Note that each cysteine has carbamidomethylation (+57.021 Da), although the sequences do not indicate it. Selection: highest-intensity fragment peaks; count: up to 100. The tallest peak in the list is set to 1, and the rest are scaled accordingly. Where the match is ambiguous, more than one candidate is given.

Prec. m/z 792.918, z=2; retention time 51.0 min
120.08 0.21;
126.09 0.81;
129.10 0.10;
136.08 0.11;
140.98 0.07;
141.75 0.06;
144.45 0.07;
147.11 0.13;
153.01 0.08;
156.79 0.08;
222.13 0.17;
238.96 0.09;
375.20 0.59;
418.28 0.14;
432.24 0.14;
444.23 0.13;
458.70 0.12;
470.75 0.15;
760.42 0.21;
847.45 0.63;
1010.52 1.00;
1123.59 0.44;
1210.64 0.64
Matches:
* [Acetyl]-FGKSLYSSLQDAVK (firm, 98%)
PTMs: acetylation on the N-terminus | Calculated monoisotopic mass: 1583.8195 Da | Explained intensity: 70% | Bond coverage: 7 of 13 | From protein: Annexin A9 (ANXA9, O76027) | Precursor neutral mass: 1583.821 Da | Order not fixed by the main ion series: F1-K3, S8-Q10, D11-V13
Marked peaks: 147.11: y1, 432.24: y4, 760.42: y7, 847.45: y8, 1010.52: y9, 1123.59: y10, 1210.64: y11, 375.20: b3, 129.10: y1-18, 444.23: b4-18, 120.08: F immonium, 136.08: Y immonium

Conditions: Sample source (organism): Homo sapiens. Protease for the digest: trypsin. Fragmentation by HCD.